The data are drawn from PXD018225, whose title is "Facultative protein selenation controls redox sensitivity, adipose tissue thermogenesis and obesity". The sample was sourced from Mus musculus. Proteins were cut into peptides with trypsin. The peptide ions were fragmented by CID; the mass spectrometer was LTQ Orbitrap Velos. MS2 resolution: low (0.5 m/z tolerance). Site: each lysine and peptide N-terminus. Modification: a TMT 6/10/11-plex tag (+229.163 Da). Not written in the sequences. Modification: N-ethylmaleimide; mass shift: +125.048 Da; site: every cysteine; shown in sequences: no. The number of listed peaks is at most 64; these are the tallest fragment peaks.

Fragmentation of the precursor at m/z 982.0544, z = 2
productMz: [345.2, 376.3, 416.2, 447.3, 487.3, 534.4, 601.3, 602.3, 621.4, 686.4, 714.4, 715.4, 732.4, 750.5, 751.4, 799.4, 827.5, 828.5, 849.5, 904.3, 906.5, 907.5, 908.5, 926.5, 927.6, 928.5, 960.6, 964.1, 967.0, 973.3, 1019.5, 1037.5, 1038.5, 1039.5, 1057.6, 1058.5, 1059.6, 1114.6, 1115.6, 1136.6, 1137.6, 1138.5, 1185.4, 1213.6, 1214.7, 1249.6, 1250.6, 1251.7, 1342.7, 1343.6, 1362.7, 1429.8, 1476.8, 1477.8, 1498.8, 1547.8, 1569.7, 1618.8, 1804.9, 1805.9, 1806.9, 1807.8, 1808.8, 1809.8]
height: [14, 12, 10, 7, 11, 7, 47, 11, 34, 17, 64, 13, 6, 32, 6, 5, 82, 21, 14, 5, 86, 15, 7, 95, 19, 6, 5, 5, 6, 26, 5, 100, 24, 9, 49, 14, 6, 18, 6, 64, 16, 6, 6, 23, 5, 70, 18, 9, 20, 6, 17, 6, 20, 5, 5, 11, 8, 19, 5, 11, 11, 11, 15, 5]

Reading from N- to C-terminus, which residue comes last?
Lysine, symbol K.

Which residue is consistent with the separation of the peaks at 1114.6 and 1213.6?
The gap equals 99.0 and corresponds to valine (V), which has a residue mass of 99.1.

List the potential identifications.
DAANILVMGVESSAK [firm, 99%]

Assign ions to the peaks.
b1 345.2; y1 376.3; b2 416.2; y2 447.3; b3 487.3; y3 534.4; b4 601.3; b4+i 602.3; y4 621.4; a5 686.4; b5 714.4; b5+i 715.4; y5-H2O 732.4; y5 750.5; y5+i 751.4; a6 799.4; b6 827.5; b6+i 828.5; y6 849.5; y7 906.5; y7+i 907.5; b7 926.5; b7+i 927.6; parent-H2O^2 973.3; y8-H2O 1019.5; y8 1037.5; y8+i 1038.5; b8 1057.6; b8+i 1058.5; b9 1114.6; b9+i 1115.6; y9 1136.6; y9+i 1137.6; b10 1213.6; b10+i 1214.7; y10 1249.6; y10+i 1250.6; b11 1342.7; b11+i 1343.6; y11 1362.7; b12 1429.8; y12 1476.8; y12+i 1477.8; b13-H2O 1498.8; y13 1547.8; b14-H2O 1569.7; y14 1618.8

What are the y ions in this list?
y1, y2, y3, y4, y5, y6, y7, y8, y9, y10, y11, y12, y13 and y14.

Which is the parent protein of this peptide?
Required for meiotic nuclear division protein 1 homolog (Rmnd1, Q8CI78), residues 206 to 220.

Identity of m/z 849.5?
m/z 849.5 is labelled y6, which refers to the last 6 residues (VESSAK), charge 1+.

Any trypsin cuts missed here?
Zero.